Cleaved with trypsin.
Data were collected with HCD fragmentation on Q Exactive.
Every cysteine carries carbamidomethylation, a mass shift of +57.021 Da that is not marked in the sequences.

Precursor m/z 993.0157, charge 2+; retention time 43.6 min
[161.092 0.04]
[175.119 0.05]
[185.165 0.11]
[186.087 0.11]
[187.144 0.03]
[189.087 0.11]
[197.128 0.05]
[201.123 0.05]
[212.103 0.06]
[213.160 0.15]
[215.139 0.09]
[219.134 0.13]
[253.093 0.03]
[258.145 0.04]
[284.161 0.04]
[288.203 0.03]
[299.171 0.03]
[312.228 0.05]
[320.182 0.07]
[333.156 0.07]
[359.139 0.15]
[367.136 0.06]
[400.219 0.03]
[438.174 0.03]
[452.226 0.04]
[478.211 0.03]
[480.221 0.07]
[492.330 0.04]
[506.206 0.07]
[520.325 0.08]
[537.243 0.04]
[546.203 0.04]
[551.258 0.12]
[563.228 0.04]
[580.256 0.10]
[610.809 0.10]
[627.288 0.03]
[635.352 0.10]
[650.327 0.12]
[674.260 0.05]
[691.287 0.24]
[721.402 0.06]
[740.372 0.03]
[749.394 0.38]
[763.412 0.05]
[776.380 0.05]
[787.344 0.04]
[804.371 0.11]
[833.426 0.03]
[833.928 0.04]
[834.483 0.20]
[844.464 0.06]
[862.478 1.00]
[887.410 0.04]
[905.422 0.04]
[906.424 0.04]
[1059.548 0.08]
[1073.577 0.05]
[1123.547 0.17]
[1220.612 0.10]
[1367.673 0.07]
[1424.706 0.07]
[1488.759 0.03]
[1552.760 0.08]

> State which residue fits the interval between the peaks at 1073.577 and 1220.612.
The residue matching the gap of 147.035 is methionine (M) with oxidation, residue mass 147.035.

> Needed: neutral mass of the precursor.
Mass (neutral) 1984.017 Da, computed as (m/z − 1.00728) × 2.

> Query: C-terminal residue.
Leucine or isoleucine (L/I)

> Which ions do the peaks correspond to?
161.092 internal TS-CO, 185.165 a_2, 186.087 internal GQ, 187.144 internal IT-CO, 189.087 internal TS, 197.128 internal IT-H2O, 201.123 y_2-H2O, 212.103 internal PN, 213.160 b_2, 215.139 internal IT, 219.134 y_2, 253.093 internal HD, 299.171 internal GQI, 312.228 b_3, 320.182 y_3, 333.156 internal FGQ, 359.139 internal PNM(ox), 367.136 internal HDN, 400.219 internal GQIT, 438.174 internal AHDN, 480.221 internal HDNI, 492.330 a_5, 506.206 internal PNM(ox)F, 520.325 b_5, 563.228 internal PNM(ox)FG, 610.809 b_11++, 635.352 b_6, 691.287 internal PNM(ox)FGQ, 721.402 a_7, 749.394 b_7, 833.426 b_15++, 833.928 b_15++ 13C, 834.483 a_8, 844.464 b_8-H2O, 862.478 b_8, 1059.548 y_10-CH4SO, 1073.577 b_10, 1123.547 y_10, 1220.612 b_11, 1367.673 b_12, 1424.706 b_13, 1488.759 b_14-CH4SO, 1552.760 b_14

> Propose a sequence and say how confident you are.
VIVAHDNIPNM(ox)FGQITSL
Assignment confidence: 99%
Close rivals: none